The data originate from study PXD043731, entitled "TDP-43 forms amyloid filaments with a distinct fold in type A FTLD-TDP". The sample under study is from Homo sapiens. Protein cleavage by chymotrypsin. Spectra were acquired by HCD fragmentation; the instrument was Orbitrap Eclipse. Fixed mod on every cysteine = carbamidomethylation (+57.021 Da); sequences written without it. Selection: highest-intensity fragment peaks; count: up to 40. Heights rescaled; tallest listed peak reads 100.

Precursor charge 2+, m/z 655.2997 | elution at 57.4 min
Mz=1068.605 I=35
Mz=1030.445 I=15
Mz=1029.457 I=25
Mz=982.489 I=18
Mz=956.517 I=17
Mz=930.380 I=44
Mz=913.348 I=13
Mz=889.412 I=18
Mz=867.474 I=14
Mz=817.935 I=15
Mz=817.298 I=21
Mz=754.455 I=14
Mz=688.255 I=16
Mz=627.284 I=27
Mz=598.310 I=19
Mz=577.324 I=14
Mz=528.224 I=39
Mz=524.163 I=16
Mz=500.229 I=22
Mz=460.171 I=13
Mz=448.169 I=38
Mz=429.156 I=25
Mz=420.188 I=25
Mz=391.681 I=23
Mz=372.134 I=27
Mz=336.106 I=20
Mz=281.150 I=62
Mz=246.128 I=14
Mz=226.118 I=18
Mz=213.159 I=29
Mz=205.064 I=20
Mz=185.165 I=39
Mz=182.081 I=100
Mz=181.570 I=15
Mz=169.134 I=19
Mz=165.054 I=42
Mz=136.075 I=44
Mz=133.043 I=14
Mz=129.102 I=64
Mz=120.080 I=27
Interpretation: VIECPNCGVVY
Probability correct: 90%
Theoretical neutral mass: 1308.5842 Da
Mass error: +0.5 ppm
Intensity explained: 43%
Backbone bonds with an ion: 4 of 10
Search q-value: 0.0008
Protein match: Zinc finger FYVE domain-containing protein 1 (ZFYVE1, Q9HBF4)
Protein positions: 508-518
Residues whose order the peaks leave open: V1-I2, E3-G8
Marked peaks:
y1: 182.081
y2: 281.150
imm(Y): 136.075
b8: 930.380
a2: 185.165
PNCGV internal: 528.224
b2: 213.159
CPN internal: 372.134
b9: 1029.457
PNCG internal: 429.156
imm(C(cam)): 133.043
b8-NH3: 913.348